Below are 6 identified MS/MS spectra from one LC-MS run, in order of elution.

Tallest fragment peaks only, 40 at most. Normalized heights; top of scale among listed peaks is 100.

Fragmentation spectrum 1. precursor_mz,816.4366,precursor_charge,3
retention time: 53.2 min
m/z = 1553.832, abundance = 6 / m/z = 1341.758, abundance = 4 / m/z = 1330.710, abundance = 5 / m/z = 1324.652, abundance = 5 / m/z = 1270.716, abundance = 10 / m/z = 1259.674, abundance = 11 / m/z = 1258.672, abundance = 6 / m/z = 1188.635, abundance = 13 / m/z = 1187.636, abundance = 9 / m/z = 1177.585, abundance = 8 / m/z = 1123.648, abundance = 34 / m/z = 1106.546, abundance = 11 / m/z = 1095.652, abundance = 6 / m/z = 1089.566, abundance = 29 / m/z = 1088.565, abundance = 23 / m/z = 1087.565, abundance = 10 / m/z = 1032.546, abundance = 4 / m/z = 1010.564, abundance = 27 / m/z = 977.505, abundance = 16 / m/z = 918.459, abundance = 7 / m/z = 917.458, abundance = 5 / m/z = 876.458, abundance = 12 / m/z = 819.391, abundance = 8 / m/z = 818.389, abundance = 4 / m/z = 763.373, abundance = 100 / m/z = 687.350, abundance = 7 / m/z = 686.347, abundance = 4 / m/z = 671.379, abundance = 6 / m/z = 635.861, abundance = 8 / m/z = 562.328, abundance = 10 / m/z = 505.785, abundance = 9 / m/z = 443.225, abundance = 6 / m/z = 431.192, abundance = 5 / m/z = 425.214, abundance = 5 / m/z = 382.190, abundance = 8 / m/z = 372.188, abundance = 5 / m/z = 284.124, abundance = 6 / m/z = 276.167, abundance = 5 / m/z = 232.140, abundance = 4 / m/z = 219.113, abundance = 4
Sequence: STLVRPVEGAIFAETIPFNETR (prob. 0.90)
Fragment assignments:
m/z = 1553.832, abundance = 6, annotation = b15-H2O / m/z = 1341.758, abundance = 4, annotation = b13 / m/z = 1330.710, abundance = 5, annotation = none / m/z = 1324.652, abundance = 5, annotation = y11 / m/z = 1270.716, abundance = 10, annotation = b12 / m/z = 1259.674, abundance = 11, annotation = none / m/z = 1258.672, abundance = 6, annotation = none / m/z = 1188.635, abundance = 13, annotation = none / m/z = 1187.636, abundance = 9, annotation = none / m/z = 1177.585, abundance = 8, annotation = y10 / m/z = 1123.648, abundance = 34, annotation = b11 / m/z = 1106.546, abundance = 11, annotation = y9 / m/z = 1095.652, abundance = 6, annotation = a11 / m/z = 1089.566, abundance = 29, annotation = none / m/z = 1088.565, abundance = 23, annotation = none / m/z = 1087.565, abundance = 10, annotation = none / m/z = 1032.546, abundance = 4, annotation = none / m/z = 1010.564, abundance = 27, annotation = b10 / m/z = 977.505, abundance = 16, annotation = y8 / m/z = 918.459, abundance = 7, annotation = none / m/z = 917.458, abundance = 5, annotation = none / m/z = 876.458, abundance = 12, annotation = y7 / m/z = 819.391, abundance = 8, annotation = none / m/z = 818.389, abundance = 4, annotation = none / m/z = 763.373, abundance = 100, annotation = y6 / m/z = 687.350, abundance = 7, annotation = none / m/z = 686.347, abundance = 4, annotation = none / m/z = 671.379, abundance = 6, annotation = b13++ / m/z = 635.861, abundance = 8, annotation = b12++ / m/z = 562.328, abundance = 10, annotation = b11++ / m/z = 505.785, abundance = 9, annotation = b10++ / m/z = 443.225, abundance = 6, annotation = none / m/z = 431.192, abundance = 5, annotation = none / m/z = 425.214, abundance = 5, annotation = none / m/z = 382.190, abundance = 8, annotation = y6++ / m/z = 372.188, abundance = 5, annotation = none / m/z = 284.124, abundance = 6, annotation = none / m/z = 276.167, abundance = 5, annotation = y2 / m/z = 232.140, abundance = 4, annotation = none / m/z = 219.113, abundance = 4, annotation = internal-FA

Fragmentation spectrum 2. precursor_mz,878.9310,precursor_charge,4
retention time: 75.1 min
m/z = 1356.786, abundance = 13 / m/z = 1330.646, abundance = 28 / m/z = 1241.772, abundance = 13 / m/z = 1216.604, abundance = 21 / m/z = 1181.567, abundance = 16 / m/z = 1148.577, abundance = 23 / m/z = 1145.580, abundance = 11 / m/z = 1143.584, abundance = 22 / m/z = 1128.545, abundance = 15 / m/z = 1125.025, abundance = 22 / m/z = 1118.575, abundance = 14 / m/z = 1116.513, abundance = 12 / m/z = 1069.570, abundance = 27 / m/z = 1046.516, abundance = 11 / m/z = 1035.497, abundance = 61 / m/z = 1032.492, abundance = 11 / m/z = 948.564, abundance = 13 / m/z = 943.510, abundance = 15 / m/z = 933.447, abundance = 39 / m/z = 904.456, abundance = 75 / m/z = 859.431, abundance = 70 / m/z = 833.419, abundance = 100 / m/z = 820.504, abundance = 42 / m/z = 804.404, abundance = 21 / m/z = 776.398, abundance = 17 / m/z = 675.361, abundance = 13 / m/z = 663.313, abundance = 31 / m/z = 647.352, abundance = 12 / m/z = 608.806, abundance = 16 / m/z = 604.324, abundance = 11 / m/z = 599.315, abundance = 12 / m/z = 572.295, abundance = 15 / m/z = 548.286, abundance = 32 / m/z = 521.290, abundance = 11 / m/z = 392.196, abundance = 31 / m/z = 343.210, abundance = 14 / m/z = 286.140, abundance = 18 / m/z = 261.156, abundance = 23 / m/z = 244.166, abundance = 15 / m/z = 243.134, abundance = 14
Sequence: DVADEAAAAM(ox)ALIENIQREDLNPLEEAQGIMR (prob. 0.90)
Fragment assignments:
m/z = 1356.786, abundance = 13, annotation = none / m/z = 1330.646, abundance = 28, annotation = none / m/z = 1241.772, abundance = 13, annotation = none / m/z = 1216.604, abundance = 21, annotation = none / m/z = 1181.567, abundance = 16, annotation = none / m/z = 1148.577, abundance = 23, annotation = none / m/z = 1145.580, abundance = 11, annotation = none / m/z = 1143.584, abundance = 22, annotation = y10 / m/z = 1128.545, abundance = 15, annotation = b21++ / m/z = 1125.025, abundance = 22, annotation = none / m/z = 1118.575, abundance = 14, annotation = none / m/z = 1116.513, abundance = 12, annotation = none / m/z = 1069.570, abundance = 27, annotation = none / m/z = 1046.516, abundance = 11, annotation = none / m/z = 1035.497, abundance = 61, annotation = none / m/z = 1032.492, abundance = 11, annotation = none / m/z = 948.564, abundance = 13, annotation = none / m/z = 943.510, abundance = 15, annotation = none / m/z = 933.447, abundance = 39, annotation = y8 / m/z = 904.456, abundance = 75, annotation = none / m/z = 859.431, abundance = 70, annotation = none / m/z = 833.419, abundance = 100, annotation = none / m/z = 820.504, abundance = 42, annotation = none / m/z = 804.404, abundance = 21, annotation = y7 / m/z = 776.398, abundance = 17, annotation = none / m/z = 675.361, abundance = 13, annotation = y6 / m/z = 663.313, abundance = 31, annotation = none / m/z = 647.352, abundance = 12, annotation = none / m/z = 608.806, abundance = 16, annotation = none / m/z = 604.324, abundance = 11, annotation = y5 / m/z = 599.315, abundance = 12, annotation = none / m/z = 572.295, abundance = 15, annotation = y10++ / m/z = 548.286, abundance = 32, annotation = none / m/z = 521.290, abundance = 11, annotation = none / m/z = 392.196, abundance = 31, annotation = none / m/z = 343.210, abundance = 14, annotation = none / m/z = 286.140, abundance = 18, annotation = b3 / m/z = 261.156, abundance = 23, annotation = none / m/z = 244.166, abundance = 15, annotation = none / m/z = 243.134, abundance = 14, annotation = none

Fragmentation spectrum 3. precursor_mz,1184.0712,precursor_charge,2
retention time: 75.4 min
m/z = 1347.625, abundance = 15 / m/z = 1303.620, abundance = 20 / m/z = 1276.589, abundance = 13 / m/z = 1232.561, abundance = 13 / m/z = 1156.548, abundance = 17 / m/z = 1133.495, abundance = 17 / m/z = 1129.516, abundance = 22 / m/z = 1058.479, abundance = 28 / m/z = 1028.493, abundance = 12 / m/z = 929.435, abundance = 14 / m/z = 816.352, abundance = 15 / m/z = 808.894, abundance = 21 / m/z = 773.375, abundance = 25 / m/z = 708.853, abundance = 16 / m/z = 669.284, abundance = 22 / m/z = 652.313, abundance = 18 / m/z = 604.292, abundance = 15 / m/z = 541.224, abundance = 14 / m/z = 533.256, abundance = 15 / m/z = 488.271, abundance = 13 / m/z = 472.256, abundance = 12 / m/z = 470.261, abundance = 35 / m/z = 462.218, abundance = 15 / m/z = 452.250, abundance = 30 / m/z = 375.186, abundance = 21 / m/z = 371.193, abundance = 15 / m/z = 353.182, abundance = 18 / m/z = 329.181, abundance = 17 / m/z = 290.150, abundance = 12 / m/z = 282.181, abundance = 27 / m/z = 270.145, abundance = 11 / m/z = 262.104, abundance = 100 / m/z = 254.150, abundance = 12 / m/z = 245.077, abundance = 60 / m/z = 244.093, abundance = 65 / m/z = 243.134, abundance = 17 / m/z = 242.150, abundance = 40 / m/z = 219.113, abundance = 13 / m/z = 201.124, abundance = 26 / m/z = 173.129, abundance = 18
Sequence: VTVSTPEENAQFLEAFAASLQD (prob. 0.90)
Fragment assignments:
m/z = 1347.625, abundance = 15, annotation = none / m/z = 1303.620, abundance = 20, annotation = b12 / m/z = 1276.589, abundance = 13, annotation = none / m/z = 1232.561, abundance = 13, annotation = none / m/z = 1156.548, abundance = 17, annotation = b11 / m/z = 1133.495, abundance = 17, annotation = none / m/z = 1129.516, abundance = 22, annotation = none / m/z = 1058.479, abundance = 28, annotation = none / m/z = 1028.493, abundance = 12, annotation = b10 / m/z = 929.435, abundance = 14, annotation = none / m/z = 816.352, abundance = 15, annotation = none / m/z = 808.894, abundance = 21, annotation = none / m/z = 773.375, abundance = 25, annotation = none / m/z = 708.853, abundance = 16, annotation = none / m/z = 669.284, abundance = 22, annotation = internal-PEENAQ / m/z = 652.313, abundance = 18, annotation = none / m/z = 604.292, abundance = 15, annotation = y6 / m/z = 541.224, abundance = 14, annotation = internal-PEENA / m/z = 533.256, abundance = 15, annotation = y5 / m/z = 488.271, abundance = 13, annotation = b5 / m/z = 472.256, abundance = 12, annotation = none / m/z = 470.261, abundance = 35, annotation = b5-H2O / m/z = 462.218, abundance = 15, annotation = y4 / m/z = 452.250, abundance = 30, annotation = none / m/z = 375.186, abundance = 21, annotation = y3 / m/z = 371.193, abundance = 15, annotation = none / m/z = 353.182, abundance = 18, annotation = none / m/z = 329.181, abundance = 17, annotation = internal-SLQ / m/z = 290.150, abundance = 12, annotation = internal-AFA / m/z = 282.181, abundance = 27, annotation = b3-H2O / m/z = 270.145, abundance = 11, annotation = none / m/z = 262.104, abundance = 100, annotation = y2 / m/z = 254.150, abundance = 12, annotation = none / m/z = 245.077, abundance = 60, annotation = y2-NH3 / m/z = 244.093, abundance = 65, annotation = y2-H2O / m/z = 243.134, abundance = 17, annotation = internal-LE / m/z = 242.150, abundance = 40, annotation = internal-LQ / m/z = 219.113, abundance = 13, annotation = internal-AF / m/z = 201.124, abundance = 26, annotation = b2 / m/z = 173.129, abundance = 18, annotation = a2

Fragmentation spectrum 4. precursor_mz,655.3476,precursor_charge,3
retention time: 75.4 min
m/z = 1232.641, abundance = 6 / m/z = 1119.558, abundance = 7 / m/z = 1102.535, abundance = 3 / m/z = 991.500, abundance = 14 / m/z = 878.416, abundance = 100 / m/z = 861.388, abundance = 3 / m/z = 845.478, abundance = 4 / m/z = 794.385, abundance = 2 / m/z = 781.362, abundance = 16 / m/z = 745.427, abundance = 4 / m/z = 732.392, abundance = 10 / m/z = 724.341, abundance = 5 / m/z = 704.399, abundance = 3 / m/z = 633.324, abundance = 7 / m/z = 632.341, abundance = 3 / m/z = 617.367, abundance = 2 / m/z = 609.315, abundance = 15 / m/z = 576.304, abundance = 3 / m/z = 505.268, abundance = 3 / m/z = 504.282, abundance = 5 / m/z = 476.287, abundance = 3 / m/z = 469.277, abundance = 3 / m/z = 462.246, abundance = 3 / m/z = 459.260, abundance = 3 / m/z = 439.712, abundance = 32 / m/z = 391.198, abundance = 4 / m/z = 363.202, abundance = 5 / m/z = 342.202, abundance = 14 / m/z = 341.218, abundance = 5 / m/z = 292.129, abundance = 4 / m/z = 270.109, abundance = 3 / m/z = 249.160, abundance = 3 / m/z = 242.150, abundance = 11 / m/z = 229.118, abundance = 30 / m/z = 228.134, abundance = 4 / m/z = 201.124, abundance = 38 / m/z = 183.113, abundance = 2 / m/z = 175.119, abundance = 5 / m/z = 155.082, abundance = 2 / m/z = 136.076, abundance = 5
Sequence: DLLYAGVLQLPGDFWTR (prob. 0.99)
Fragment assignments:
m/z = 1232.641, abundance = 6, annotation = y10 / m/z = 1119.558, abundance = 7, annotation = y9 / m/z = 1102.535, abundance = 3, annotation = y9-NH3 / m/z = 991.500, abundance = 14, annotation = y8 / m/z = 878.416, abundance = 100, annotation = y7 / m/z = 861.388, abundance = 3, annotation = y7-NH3 / m/z = 845.478, abundance = 4, annotation = b8 / m/z = 794.385, abundance = 2, annotation = none / m/z = 781.362, abundance = 16, annotation = y6 / m/z = 745.427, abundance = 4, annotation = none / m/z = 732.392, abundance = 10, annotation = b7 / m/z = 724.341, abundance = 5, annotation = y5 / m/z = 704.399, abundance = 3, annotation = a7 / m/z = 633.324, abundance = 7, annotation = b6 / m/z = 632.341, abundance = 3, annotation = none / m/z = 617.367, abundance = 2, annotation = none / m/z = 609.315, abundance = 15, annotation = y4 / m/z = 576.304, abundance = 3, annotation = b5 / m/z = 505.268, abundance = 3, annotation = b4 / m/z = 504.282, abundance = 5, annotation = none / m/z = 476.287, abundance = 3, annotation = none / m/z = 469.277, abundance = 3, annotation = none / m/z = 462.246, abundance = 3, annotation = y3 / m/z = 459.260, abundance = 3, annotation = none / m/z = 439.712, abundance = 32, annotation = y7++ / m/z = 391.198, abundance = 4, annotation = internal-YAGV / m/z = 363.202, abundance = 5, annotation = none / m/z = 342.202, abundance = 14, annotation = b3 / m/z = 341.218, abundance = 5, annotation = internal-VLQ / m/z = 292.129, abundance = 4, annotation = internal-YAG / m/z = 270.109, abundance = 3, annotation = internal-PGD / m/z = 249.160, abundance = 3, annotation = none / m/z = 242.150, abundance = 11, annotation = internal-LQ / m/z = 229.118, abundance = 30, annotation = b2 / m/z = 228.134, abundance = 4, annotation = internal-AGV / m/z = 201.124, abundance = 38, annotation = a2 / m/z = 183.113, abundance = 2, annotation = none / m/z = 175.119, abundance = 5, annotation = y1 / m/z = 155.082, abundance = 2, annotation = internal-PG / m/z = 136.076, abundance = 5, annotation = imm Y

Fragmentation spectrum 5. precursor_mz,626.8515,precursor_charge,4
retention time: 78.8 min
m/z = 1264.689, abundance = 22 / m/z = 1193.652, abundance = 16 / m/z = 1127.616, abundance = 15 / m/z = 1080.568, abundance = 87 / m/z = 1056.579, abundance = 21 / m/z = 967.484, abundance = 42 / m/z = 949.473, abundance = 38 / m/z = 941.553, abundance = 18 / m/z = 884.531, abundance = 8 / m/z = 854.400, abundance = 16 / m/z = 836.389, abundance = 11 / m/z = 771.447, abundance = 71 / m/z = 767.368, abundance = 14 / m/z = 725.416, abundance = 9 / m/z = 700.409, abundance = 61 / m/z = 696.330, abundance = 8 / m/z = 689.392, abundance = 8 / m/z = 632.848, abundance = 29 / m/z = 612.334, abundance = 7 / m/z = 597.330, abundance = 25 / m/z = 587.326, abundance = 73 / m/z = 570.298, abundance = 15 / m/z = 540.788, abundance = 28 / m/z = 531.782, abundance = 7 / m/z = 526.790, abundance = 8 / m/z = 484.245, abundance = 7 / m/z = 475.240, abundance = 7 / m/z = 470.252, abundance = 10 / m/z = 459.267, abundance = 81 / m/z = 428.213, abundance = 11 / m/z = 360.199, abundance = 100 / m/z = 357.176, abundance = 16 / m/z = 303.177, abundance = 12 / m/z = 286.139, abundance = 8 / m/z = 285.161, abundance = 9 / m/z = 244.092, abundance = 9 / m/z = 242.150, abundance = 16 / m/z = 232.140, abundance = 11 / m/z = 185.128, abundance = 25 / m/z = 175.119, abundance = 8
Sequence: TADSLHAASLLIALADGLALQVGAGR (prob. 0.99)
Fragment assignments:
m/z = 1264.689, abundance = 22, annotation = b13 / m/z = 1193.652, abundance = 16, annotation = b12 / m/z = 1127.616, abundance = 15, annotation = y12 / m/z = 1080.568, abundance = 87, annotation = b11 / m/z = 1056.579, abundance = 21, annotation = y11 / m/z = 967.484, abundance = 42, annotation = b10 / m/z = 949.473, abundance = 38, annotation = b10-H2O / m/z = 941.553, abundance = 18, annotation = y10 / m/z = 884.531, abundance = 8, annotation = y9 / m/z = 854.400, abundance = 16, annotation = b9 / m/z = 836.389, abundance = 11, annotation = b9-H2O / m/z = 771.447, abundance = 71, annotation = y8 / m/z = 767.368, abundance = 14, annotation = b8 / m/z = 725.416, abundance = 9, annotation = none / m/z = 700.409, abundance = 61, annotation = y7 / m/z = 696.330, abundance = 8, annotation = b7 / m/z = 689.392, abundance = 8, annotation = b14++ / m/z = 632.848, abundance = 29, annotation = b13++ / m/z = 612.334, abundance = 7, annotation = y13-NH3++ / m/z = 597.330, abundance = 25, annotation = b12++ / m/z = 587.326, abundance = 73, annotation = y6 / m/z = 570.298, abundance = 15, annotation = y6-NH3 / m/z = 540.788, abundance = 28, annotation = b11++ / m/z = 531.782, abundance = 7, annotation = b11-H2O++ / m/z = 526.790, abundance = 8, annotation = none / m/z = 484.245, abundance = 7, annotation = b10++ / m/z = 475.240, abundance = 7, annotation = b10-H2O++ / m/z = 470.252, abundance = 10, annotation = none / m/z = 459.267, abundance = 81, annotation = y5 / m/z = 428.213, abundance = 11, annotation = none / m/z = 360.199, abundance = 100, annotation = y4 / m/z = 357.176, abundance = 16, annotation = internal-LADG / m/z = 303.177, abundance = 12, annotation = y3 / m/z = 286.139, abundance = 8, annotation = internal-DGL / m/z = 285.161, abundance = 9, annotation = none / m/z = 244.092, abundance = 9, annotation = internal-ADG / m/z = 242.150, abundance = 16, annotation = internal-LQ / m/z = 232.140, abundance = 11, annotation = y2 / m/z = 185.128, abundance = 25, annotation = internal-IA / m/z = 175.119, abundance = 8, annotation = y1

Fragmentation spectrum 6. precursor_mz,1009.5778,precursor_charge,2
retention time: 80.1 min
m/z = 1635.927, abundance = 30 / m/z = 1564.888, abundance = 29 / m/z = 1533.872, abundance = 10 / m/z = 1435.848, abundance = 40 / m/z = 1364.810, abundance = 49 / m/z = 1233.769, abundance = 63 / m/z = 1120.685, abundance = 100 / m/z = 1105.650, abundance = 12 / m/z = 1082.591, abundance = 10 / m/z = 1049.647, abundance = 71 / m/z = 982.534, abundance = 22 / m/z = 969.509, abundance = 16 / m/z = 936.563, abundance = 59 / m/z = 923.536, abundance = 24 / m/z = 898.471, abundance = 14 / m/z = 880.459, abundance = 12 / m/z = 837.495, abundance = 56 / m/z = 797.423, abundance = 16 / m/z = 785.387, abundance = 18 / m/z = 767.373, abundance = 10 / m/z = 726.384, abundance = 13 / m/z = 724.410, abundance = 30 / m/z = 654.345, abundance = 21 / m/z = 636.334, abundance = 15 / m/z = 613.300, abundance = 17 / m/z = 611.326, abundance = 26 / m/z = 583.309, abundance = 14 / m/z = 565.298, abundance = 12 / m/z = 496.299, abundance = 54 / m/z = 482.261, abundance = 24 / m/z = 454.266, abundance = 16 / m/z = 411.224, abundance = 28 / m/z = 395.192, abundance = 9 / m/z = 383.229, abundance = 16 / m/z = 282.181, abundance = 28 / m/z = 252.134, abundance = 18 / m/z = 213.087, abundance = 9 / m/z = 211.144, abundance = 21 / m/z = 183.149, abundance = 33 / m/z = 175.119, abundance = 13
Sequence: ATPIAEAMLALVLIDHALR (prob. 0.99)
Fragment assignments:
m/z = 1635.927, abundance = 30, annotation = y15 / m/z = 1564.888, abundance = 29, annotation = y14 / m/z = 1533.872, abundance = 10, annotation = none / m/z = 1435.848, abundance = 40, annotation = y13 / m/z = 1364.810, abundance = 49, annotation = y12 / m/z = 1233.769, abundance = 63, annotation = y11 / m/z = 1120.685, abundance = 100, annotation = y10 / m/z = 1105.650, abundance = 12, annotation = none / m/z = 1082.591, abundance = 10, annotation = b11 / m/z = 1049.647, abundance = 71, annotation = y9 / m/z = 982.534, abundance = 22, annotation = none / m/z = 969.509, abundance = 16, annotation = b10 / m/z = 936.563, abundance = 59, annotation = y8 / m/z = 923.536, abundance = 24, annotation = y17++ / m/z = 898.471, abundance = 14, annotation = b9 / m/z = 880.459, abundance = 12, annotation = b9-H2O / m/z = 837.495, abundance = 56, annotation = y7 / m/z = 797.423, abundance = 16, annotation = none / m/z = 785.387, abundance = 18, annotation = b8 / m/z = 767.373, abundance = 10, annotation = b8-H2O / m/z = 726.384, abundance = 13, annotation = none / m/z = 724.410, abundance = 30, annotation = y6 / m/z = 654.345, abundance = 21, annotation = b7 / m/z = 636.334, abundance = 15, annotation = b7-H2O / m/z = 613.300, abundance = 17, annotation = internal-PIAEAM / m/z = 611.326, abundance = 26, annotation = y5 / m/z = 583.309, abundance = 14, annotation = b6 / m/z = 565.298, abundance = 12, annotation = b6-H2O / m/z = 496.299, abundance = 54, annotation = y4 / m/z = 482.261, abundance = 24, annotation = internal-PIAEA / m/z = 454.266, abundance = 16, annotation = b5 / m/z = 411.224, abundance = 28, annotation = internal-PIAE / m/z = 395.192, abundance = 9, annotation = none / m/z = 383.229, abundance = 16, annotation = b4 / m/z = 282.181, abundance = 28, annotation = internal-PIA / m/z = 252.134, abundance = 18, annotation = b3-H2O / m/z = 213.087, abundance = 9, annotation = none / m/z = 211.144, abundance = 21, annotation = internal-PI / m/z = 183.149, abundance = 33, annotation = internal-PI-CO / m/z = 175.119, abundance = 13, annotation = y1

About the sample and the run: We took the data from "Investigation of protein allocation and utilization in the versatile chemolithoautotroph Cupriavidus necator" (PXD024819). The sample material stems from Cupriavidus necator H16. Experimental condition: strain: H16 (DSM 428); genome: GCA_000009285.2; material: whole cells; setting: chemostat steady state; medium: minimal medium, ammonium limitation (fructose carbon source); dilution rate: 0.25 per hour. Proteolysis was carried out with trypsin. Instrument: Q Exactive HF (fragmentation by HCD).